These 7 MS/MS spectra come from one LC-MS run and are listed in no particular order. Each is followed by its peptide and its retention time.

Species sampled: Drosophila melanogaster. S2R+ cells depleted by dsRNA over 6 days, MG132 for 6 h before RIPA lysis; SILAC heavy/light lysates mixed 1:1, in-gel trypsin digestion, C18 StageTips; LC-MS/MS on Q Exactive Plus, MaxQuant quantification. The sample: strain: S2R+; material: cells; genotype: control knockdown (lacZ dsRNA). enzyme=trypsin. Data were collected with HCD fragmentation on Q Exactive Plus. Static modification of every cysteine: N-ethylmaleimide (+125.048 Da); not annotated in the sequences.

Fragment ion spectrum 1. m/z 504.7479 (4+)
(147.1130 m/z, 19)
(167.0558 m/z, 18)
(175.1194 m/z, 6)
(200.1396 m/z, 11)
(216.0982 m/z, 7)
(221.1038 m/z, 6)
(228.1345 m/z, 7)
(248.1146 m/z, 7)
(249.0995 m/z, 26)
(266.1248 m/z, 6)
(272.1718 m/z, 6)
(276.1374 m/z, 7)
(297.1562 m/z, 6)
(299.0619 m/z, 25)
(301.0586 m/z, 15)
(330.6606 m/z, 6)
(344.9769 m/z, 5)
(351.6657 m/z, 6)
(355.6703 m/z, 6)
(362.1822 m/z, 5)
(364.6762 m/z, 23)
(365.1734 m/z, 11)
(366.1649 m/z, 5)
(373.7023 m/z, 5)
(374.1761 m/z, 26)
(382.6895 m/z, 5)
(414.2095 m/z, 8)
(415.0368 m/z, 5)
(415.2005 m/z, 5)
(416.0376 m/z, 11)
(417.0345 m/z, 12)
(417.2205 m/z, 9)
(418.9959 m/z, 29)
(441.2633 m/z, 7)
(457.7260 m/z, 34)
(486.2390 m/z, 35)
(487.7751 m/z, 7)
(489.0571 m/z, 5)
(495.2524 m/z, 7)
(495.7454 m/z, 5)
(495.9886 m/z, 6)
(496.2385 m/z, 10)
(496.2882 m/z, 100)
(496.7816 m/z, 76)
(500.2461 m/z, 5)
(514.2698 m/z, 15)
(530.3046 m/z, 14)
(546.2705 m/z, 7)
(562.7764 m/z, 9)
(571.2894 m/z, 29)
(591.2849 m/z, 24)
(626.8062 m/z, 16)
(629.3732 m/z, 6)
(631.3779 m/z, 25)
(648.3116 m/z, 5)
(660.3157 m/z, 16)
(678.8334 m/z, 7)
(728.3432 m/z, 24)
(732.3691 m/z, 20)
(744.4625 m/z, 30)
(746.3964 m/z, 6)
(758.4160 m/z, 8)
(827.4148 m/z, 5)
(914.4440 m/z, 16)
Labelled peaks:
175.1194: y1
330.6606: b5²⁺
355.6703: y6-H2O²⁺
364.6762: y6²⁺
365.1734: b6-H2O²⁺
374.1761: b6²⁺
414.2095: y7²⁺
457.7260: y8²⁺
486.2390: y4-H2O
500.2461: precursor-H2O⁴⁺
514.2698: y9²⁺
546.2705: b4
562.7764: y10-NH3²⁺
571.2894: y10²⁺
591.2849: y5
626.8062: y11-NH3²⁺
660.3157: b5
678.8334: y12²⁺
728.3432: y6
827.4148: y7
914.4440: y8
Interpretation: IRM(ox)ENSQNISVHSSNQR
Assignment confidence: 0.99
tR = 33.9 min

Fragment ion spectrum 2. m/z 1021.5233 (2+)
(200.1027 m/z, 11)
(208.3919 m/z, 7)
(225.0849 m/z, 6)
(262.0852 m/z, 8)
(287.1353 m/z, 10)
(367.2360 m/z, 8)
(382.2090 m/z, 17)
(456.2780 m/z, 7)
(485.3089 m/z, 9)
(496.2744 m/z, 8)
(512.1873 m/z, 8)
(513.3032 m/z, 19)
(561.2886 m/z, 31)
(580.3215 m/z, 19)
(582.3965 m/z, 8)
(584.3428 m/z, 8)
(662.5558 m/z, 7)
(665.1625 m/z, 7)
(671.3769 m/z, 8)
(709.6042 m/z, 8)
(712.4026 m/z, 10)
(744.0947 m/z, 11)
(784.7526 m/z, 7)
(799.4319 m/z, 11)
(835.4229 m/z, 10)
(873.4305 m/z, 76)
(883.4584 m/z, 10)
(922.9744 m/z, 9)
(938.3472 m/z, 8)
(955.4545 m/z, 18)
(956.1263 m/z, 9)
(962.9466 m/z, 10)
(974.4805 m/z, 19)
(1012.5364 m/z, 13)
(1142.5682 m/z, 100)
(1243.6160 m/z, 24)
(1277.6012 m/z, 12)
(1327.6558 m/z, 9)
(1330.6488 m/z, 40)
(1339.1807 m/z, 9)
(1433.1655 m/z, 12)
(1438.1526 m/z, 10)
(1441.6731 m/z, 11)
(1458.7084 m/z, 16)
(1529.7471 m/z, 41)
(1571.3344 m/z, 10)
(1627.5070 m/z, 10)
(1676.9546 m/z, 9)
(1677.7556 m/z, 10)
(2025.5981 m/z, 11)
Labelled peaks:
200.1027: b2
287.1353: b3
382.2090: b4-H2O
485.3089: a5
496.2744: b5-NH3
513.3032: b5
561.2886: y5
584.3428: b6
712.4026: b7
799.4319: b8
873.4305: y8
883.4584: b9-NH3
974.4805: y9
1142.5682: y11
1243.6160: y12
1330.6488: y13
1441.6731: y14-NH3
1458.7084: y14
1529.7471: y15
Interpretation: AQSLLAQSTPATPQSPESTK
Assignment confidence: 0.99
tR = 99.9 min

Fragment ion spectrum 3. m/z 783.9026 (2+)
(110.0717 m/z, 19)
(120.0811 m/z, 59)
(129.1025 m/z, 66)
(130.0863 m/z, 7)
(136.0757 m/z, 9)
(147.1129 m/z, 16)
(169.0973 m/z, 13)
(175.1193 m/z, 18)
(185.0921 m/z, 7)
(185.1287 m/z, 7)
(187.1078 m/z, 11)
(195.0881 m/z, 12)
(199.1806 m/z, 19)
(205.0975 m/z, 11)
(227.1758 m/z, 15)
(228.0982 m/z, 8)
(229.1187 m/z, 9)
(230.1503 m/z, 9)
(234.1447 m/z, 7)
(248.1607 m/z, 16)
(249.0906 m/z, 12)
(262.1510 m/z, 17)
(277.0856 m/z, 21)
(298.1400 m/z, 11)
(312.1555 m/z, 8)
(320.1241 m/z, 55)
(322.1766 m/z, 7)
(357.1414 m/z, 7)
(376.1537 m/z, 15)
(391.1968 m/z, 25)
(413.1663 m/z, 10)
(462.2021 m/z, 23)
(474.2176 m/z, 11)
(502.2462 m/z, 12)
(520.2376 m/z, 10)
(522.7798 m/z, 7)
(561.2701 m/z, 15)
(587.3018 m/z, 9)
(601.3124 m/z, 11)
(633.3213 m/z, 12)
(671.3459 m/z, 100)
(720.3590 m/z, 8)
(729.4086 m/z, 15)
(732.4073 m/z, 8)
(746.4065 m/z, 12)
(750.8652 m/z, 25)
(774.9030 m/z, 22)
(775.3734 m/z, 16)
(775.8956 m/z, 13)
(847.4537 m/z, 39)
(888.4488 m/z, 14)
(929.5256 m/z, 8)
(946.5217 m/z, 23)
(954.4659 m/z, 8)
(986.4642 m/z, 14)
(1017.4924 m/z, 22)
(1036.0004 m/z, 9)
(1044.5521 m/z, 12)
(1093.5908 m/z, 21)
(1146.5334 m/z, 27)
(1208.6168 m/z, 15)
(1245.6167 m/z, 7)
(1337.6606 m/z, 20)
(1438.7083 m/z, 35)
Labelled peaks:
120.0811: immonium F
175.1193: y1
230.1503: b2
262.1510: y2
391.1968: y3
474.2176: b4
520.2376: y4
633.3213: y5
720.3590: b6
746.4065: y6
774.9030: precursor-H2O²⁺
847.4537: y7
946.5217: y8
1093.5908: y9
1208.6168: y10
1337.6606: y11
1438.7083: y12
Interpretation: KTEDFVTLLEESR
Assignment confidence: 0.99
tR = 163.7 min

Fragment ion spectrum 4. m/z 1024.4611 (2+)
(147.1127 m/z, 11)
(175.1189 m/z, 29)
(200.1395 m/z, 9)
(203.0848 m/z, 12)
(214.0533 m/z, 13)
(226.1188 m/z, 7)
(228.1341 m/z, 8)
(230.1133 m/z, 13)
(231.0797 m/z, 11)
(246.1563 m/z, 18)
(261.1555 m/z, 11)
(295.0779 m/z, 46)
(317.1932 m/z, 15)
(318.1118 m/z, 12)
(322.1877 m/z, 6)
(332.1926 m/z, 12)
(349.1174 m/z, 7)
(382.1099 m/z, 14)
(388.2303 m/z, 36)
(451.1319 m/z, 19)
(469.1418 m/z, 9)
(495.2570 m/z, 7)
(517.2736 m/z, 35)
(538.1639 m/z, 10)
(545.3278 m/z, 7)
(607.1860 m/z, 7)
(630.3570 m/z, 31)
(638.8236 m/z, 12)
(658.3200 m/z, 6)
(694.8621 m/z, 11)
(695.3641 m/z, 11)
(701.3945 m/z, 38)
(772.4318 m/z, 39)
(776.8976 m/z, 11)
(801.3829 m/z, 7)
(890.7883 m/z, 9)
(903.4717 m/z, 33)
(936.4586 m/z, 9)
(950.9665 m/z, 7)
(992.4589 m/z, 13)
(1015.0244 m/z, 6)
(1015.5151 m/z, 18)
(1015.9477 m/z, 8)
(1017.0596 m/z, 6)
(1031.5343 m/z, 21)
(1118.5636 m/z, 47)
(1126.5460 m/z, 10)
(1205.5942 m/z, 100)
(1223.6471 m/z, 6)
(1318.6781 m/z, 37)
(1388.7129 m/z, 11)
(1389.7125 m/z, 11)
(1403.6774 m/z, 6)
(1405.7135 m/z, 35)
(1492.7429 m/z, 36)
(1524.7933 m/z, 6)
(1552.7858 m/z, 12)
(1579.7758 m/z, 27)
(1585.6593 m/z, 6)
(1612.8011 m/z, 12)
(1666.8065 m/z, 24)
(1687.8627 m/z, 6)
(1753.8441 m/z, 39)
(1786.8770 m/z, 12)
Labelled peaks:
175.1189: y1
203.0848: MA internal
231.0797: b2-CH4SO
246.1563: y2
295.0779: b2
317.1932: y3
318.1118: b3-CH4SO
382.1099: b3
388.2303: y4
451.1319: b4-H2O
469.1418: b4
517.2736: y5
538.1639: b5-H2O
630.3570: y6
701.3945: y7
772.4318: y8
903.4717: y9
992.4589: precursor-CH4SO²⁺
1015.9477: precursor-NH3²⁺
1031.5343: y10
1118.5636: y11
1205.5942: y12
1318.6781: y13
1405.7135: y14
1492.7429: y15
1579.7758: y16
1666.8065: y17
1753.8441: y18
Interpretation: M(ox)M(ox)SSSSSLSSQMAALEAAAR
Assignment confidence: 0.99
tR = 159.6 min

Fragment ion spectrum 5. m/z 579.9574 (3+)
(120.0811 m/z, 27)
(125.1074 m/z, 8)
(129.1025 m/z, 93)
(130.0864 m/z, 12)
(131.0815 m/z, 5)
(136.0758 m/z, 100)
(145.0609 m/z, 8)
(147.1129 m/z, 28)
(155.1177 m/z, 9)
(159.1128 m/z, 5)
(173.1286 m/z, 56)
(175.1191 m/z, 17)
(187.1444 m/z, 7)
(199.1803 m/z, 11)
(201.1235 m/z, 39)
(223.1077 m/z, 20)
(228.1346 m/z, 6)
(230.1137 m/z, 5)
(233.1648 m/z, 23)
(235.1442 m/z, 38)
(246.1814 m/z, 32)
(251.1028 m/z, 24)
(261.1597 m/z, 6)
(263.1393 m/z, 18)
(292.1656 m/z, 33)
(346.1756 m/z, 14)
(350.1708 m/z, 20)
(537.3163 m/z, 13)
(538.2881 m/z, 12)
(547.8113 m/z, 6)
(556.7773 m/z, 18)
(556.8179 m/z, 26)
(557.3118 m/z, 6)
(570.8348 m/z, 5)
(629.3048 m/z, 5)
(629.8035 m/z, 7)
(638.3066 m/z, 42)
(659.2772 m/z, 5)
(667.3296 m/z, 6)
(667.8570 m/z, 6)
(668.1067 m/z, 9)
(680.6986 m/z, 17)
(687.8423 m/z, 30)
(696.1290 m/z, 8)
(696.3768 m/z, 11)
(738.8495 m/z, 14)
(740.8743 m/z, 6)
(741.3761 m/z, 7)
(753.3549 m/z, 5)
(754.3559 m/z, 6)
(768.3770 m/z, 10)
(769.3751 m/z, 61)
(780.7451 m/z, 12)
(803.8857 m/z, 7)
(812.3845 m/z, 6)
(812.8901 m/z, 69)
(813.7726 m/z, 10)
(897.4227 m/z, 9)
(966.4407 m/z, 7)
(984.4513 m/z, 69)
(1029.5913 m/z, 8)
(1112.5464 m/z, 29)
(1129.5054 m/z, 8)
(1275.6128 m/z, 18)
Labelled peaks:
129.1025: y1-H2O
130.0864: y1-NH3
136.0758: immonium Y
147.1129: y1
173.1286: a2
201.1235: b2
223.1077: SY-CO internal
235.1442: YV-CO internal
246.1814: y2
251.1028: SY internal
263.1393: YV internal
292.1656: YK internal
346.1756: b3-H2O
350.1708: SYV internal
538.2881: y4
556.7773: y9²⁺
629.3048: y10-H2O²⁺
629.8035: y10-H2O²⁺ iso1
638.3066: y10²⁺
667.3296: y5
687.8423: y11²⁺
768.3770: y6
769.3751: y12²⁺
803.8857: y13-H2O²⁺
812.8901: y13²⁺
897.4227: y7
966.4407: y8-H2O
984.4513: y8
1112.5464: y9
1275.6128: y10
Interpretation: LSYVYKSETEYEVK
Assignment confidence: 0.99
tR = 97.9 min

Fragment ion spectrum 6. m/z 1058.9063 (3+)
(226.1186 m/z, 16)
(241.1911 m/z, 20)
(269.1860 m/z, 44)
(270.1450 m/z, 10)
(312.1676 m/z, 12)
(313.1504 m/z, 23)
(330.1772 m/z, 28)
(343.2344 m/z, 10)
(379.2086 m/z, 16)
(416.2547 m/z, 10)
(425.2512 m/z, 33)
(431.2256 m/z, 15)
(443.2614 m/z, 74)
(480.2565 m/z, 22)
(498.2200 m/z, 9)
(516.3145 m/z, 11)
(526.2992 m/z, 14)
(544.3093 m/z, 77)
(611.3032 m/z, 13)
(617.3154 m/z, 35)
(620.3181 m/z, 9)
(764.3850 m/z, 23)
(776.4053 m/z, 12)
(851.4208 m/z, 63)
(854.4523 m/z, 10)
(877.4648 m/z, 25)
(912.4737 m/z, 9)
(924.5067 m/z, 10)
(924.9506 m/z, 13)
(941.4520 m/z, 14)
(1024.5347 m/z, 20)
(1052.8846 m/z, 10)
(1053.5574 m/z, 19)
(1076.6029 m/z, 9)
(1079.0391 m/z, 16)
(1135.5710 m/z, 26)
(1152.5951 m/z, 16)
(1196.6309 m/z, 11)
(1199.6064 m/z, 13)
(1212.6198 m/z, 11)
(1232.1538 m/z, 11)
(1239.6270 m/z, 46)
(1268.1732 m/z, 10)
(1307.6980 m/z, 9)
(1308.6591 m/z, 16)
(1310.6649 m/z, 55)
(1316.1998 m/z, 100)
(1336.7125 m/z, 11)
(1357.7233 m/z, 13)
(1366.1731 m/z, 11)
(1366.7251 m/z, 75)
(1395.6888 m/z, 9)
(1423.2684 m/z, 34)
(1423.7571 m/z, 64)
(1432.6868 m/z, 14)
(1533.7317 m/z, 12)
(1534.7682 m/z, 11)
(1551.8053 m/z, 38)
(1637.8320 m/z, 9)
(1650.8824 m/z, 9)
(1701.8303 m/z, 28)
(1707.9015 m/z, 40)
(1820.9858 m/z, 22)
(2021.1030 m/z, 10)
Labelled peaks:
270.1450: TPA internal
312.1676: b3-H2O
313.1504: b3-NH3
330.1772: b3
343.2344: KIT internal
379.2086: y3
425.2512: b4-H2O
443.2614: b4
480.2565: y4
498.2200: PAAEE internal
516.3145: a5
526.2992: b5-H2O
544.3093: b5
611.3032: PAAEEL internal
617.3154: y5
620.3181: y10²⁺
764.3850: y6
776.4053: y13²⁺
854.4523: y15²⁺
877.4648: y7
912.4737: b9
924.5067: b18-NH3²⁺
1024.5347: y8
1135.5710: y9-NH3
1152.5951: y9
1196.6309: y21²⁺
1232.1538: y22²⁺
1239.6270: y10
1307.6980: y24-NH3²⁺
1310.6649: y11
1316.1998: y24²⁺
1336.7125: b13-H2O
1357.7233: y25-H2O²⁺
1366.7251: y25²⁺
1423.2684: y26²⁺
1423.7571: y12
1534.7682: y13-NH3
1551.8053: y13
1650.8824: y14
1707.9015: y15
1820.9858: y16
2021.1030: y18
Interpretation: SNKITPAAEELSLLGVQLASQFLFHTGFR
Assignment confidence: 0.99
tR = 218.0 min

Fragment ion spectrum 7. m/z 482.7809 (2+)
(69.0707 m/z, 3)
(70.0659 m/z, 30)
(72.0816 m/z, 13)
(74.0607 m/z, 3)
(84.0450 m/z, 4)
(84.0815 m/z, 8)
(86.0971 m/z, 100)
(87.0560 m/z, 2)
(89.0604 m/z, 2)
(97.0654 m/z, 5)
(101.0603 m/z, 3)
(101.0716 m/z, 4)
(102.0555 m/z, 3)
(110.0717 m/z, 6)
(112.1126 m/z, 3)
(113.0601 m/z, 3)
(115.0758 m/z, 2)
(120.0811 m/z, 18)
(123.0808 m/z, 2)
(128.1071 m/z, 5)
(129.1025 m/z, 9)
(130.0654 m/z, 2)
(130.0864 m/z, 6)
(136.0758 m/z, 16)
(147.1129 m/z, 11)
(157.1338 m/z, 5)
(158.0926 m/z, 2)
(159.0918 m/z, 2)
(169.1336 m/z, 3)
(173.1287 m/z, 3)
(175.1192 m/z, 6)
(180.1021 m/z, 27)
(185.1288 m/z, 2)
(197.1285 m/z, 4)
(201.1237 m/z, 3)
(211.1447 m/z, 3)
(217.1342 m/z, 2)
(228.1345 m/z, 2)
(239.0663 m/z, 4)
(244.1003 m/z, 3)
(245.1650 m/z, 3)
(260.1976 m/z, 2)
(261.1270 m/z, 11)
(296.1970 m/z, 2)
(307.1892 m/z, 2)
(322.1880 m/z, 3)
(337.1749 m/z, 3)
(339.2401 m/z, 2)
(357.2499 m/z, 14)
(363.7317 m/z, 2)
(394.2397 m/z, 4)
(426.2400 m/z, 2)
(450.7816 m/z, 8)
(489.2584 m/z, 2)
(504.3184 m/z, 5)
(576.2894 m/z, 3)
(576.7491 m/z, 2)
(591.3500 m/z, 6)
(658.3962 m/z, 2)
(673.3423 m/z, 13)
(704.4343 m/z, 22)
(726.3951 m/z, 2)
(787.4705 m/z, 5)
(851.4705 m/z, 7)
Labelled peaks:
70.0659: immonium P
84.0815: immonium K-NH3
86.0971: immonium L/I
120.0811: immonium F
129.1025: y1-H2O
130.0864: y1-NH3
147.1129: y1
173.1287: LS-CO internal
197.1285: b2-CH4SO
201.1237: LS internal
211.1447: PL internal
260.1976: y2
261.1270: b2
339.2401: y3-H2O
357.2499: y3
394.2397: y7-CH4SO²⁺
426.2400: y7²⁺
450.7816: precursor-CH4SO²⁺
504.3184: y4
591.3500: y5
704.4343: y6
787.4705: y7-CH4SO
851.4705: y7
Interpretation: IM(ox)LSFPLK
Assignment confidence: 0.99
tR = 157.3 min